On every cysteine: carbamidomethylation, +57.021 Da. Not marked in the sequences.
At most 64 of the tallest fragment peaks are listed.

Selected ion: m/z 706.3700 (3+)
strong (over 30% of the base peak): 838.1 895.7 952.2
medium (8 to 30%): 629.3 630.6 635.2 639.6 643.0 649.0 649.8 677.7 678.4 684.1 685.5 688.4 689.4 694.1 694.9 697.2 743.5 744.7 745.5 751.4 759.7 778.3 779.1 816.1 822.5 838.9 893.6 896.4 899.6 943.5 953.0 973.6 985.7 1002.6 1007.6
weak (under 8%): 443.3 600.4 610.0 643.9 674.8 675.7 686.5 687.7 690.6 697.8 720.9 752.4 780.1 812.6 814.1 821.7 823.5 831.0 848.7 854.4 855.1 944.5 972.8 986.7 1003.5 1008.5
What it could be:
* LTLDWNRPDLAASQIFEK, probability 99%
Monoisotopic mass: 2116.0953 Da | Backbone bonds with an ion: 10 of 17
Interpreted peaks:
m/z 443.3: b4
m/z 610.0: y11++
m/z 629.3: b5
m/z 639.6: b11-H2O++
m/z 684.1: b12++
m/z 743.5: b6
m/z 751.4: y6
m/z 752.4: y6 isotope
m/z 822.5: y7
m/z 823.5: y7 isotope
m/z 838.1: y14++
m/z 893.6: y8
m/z 895.7: y15++
m/z 899.6: b7
m/z 952.2: y16++
m/z 1002.6: y17++

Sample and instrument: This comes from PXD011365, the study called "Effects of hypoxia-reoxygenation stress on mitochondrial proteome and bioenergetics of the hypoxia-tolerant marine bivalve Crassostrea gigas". The sample analysed here came from Magallana gigas. The proteins had been digested by trypsin. Fragment tolerance: 0.5 m/z.